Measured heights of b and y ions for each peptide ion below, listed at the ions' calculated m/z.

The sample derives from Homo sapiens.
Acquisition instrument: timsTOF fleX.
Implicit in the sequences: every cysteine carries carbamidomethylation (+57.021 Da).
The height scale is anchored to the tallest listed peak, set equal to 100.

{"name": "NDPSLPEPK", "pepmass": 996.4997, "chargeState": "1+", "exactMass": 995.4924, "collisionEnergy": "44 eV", "ms2": {"244.166": [100, "y2"],"470.261": [47, "y4"],"527.246": [57, "b5"],"753.341": [49, "b7"],"767.430": [97, "y7"]}}

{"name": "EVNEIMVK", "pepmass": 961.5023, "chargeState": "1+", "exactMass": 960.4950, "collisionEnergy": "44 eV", "ms2": {"377.222": [68, "y3"],"472.204": [94, "b4"],"490.306": [49, "y4"],"585.288": [100, "b5"],"716.328": [44, "b6"],"733.391": [90, "y6"],"815.397": [66, "b7"],"832.460": [12, "y7"]}}

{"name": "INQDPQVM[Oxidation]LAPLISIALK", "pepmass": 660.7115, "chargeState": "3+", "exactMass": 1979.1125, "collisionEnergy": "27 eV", "ms2": {"427.789": [100, "y8++"],"471.220": [8, "b4"],"531.350": [11, "y5"],"644.434": [18, "y6"],"696.331": [26, "b6"],"755.457": [41, "y14++"],"795.400": [28, "b7"],"854.571": [61, "y8"],"925.608": [19, "y9"],"942.435": [30, "b8"],"1038.692": [19, "y10"],"1055.519": [58, "b9"],"1126.556": [41, "b10"]}}

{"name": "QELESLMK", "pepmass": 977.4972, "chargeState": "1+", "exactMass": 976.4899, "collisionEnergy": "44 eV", "ms2": {"391.237": [70, "y3"],"478.269": [100, "y4"],"587.267": [73, "b5"],"607.312": [11, "y5"],"700.351": [45, "b6"]}}

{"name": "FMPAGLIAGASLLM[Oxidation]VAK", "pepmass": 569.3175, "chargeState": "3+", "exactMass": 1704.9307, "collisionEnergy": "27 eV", "ms2": {"504.228": [79, "b5"],"577.338": [66, "y5"],"617.312": [54, "b6"],"714.418": [87, "y15++"],"730.396": [100, "b7"],"777.454": [76, "y7"],"801.433": [84, "b8"],"848.491": [79, "y8"],"858.454": [39, "b9"],"905.512": [18, "y9"]}}

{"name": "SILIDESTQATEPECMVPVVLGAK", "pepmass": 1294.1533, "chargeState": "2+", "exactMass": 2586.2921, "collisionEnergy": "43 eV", "ms2": {"487.324": [100, "y5"],"671.361": [66, "b6"],"683.445": [48, "y7"],"859.441": [24, "b8"],"987.499": [98, "b9"],"1058.536": [63, "b10"],"1159.584": [49, "b11"],"1288.627": [63, "b12"],"1299.680": [82, "y12"]}}

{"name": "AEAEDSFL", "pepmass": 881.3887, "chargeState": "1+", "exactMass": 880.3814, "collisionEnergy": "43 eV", "ms2": {"201.087": [100, "b2"],"272.124": [62, "b3"],"401.167": [37, "b4"],"481.229": [37, "y4"],"516.194": [38, "b5"],"603.226": [83, "b6"],"610.272": [64, "y5"],"681.309": [51, "y6"],"750.294": [71, "b7"]}}

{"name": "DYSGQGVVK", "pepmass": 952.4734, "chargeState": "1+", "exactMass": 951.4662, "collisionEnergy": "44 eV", "ms2": {"402.271": [49, "y4"],"423.151": [55, "b4"],"587.351": [61, "y6"],"608.231": [64, "b6"],"674.383": [37, "y7"],"707.299": [100, "b7"],"806.368": [57, "b8"],"837.446": [7, "y8"]}}

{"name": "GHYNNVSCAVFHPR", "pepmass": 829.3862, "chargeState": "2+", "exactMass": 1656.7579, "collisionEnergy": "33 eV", "ms2": {"195.088": [62, "b2"],"272.172": [99, "y2"],"358.151": [58, "b3"],"409.231": [53, "y3"],"472.194": [49, "b4"],"556.299": [45, "y4"],"586.237": [100, "b5"],"655.367": [98, "y5"],"685.305": [87, "b6"],"726.405": [94, "y6"],"886.435": [73, "y7"],"973.467": [89, "y8"],"1003.405": [38, "b9"],"1072.536": [75, "y9"],"1102.474": [85, "b10"],"1186.579": [48, "y10"],"1249.542": [34, "b11"],"1300.621": [52, "y11"],"1386.601": [65, "b12"]}}